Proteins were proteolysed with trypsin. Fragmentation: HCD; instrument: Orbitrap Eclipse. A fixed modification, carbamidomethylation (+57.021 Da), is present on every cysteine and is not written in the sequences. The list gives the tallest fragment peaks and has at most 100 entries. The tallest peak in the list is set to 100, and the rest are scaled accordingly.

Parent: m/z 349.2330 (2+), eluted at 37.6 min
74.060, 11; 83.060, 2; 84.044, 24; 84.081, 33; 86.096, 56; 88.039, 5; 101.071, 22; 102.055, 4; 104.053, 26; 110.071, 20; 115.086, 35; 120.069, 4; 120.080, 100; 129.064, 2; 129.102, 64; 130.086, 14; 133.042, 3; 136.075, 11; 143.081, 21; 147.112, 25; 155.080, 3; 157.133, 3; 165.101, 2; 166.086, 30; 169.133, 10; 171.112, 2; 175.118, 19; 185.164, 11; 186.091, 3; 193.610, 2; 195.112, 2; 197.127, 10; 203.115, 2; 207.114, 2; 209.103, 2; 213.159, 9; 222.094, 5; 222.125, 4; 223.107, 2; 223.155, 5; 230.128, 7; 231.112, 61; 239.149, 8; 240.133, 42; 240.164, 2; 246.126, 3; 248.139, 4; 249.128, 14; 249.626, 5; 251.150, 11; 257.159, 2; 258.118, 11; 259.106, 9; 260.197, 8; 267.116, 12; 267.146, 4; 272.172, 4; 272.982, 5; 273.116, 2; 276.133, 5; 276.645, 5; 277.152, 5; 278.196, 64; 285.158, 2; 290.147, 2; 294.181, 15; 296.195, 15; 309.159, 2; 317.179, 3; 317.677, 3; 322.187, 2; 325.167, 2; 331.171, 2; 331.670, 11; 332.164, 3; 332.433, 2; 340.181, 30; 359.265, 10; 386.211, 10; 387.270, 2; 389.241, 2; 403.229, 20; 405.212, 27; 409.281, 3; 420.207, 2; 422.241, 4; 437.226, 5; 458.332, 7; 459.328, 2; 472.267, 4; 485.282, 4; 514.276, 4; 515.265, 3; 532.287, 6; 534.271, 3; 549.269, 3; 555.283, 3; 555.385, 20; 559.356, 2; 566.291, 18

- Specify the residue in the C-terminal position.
  Residue: lysine (K).

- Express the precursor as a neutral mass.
  Computed: 696.451 Da. Method: (m/z − 1.00728) × 2.

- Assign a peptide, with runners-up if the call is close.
    AAPVVLK [highly likely, 95%]

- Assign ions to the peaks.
  278.196 (y5++); 129.102 (y1-H2O); 86.096 (imm(L/I)); 240.133 (b3); 115.086 (a2); 84.081 (imm(K-NH3)); 147.112 (y1); 143.081 (b2); 555.385 (y5); 296.195 (int. PVV); 130.086 (y1-NH3); 359.265 (y3); 260.197 (y2); 458.332 (y4); 222.125 (b3-H2O); 409.281 (int. PVVL)

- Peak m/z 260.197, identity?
  That peak, m/z 260.197, is y2: the last 2 residues (LK), charge 1+.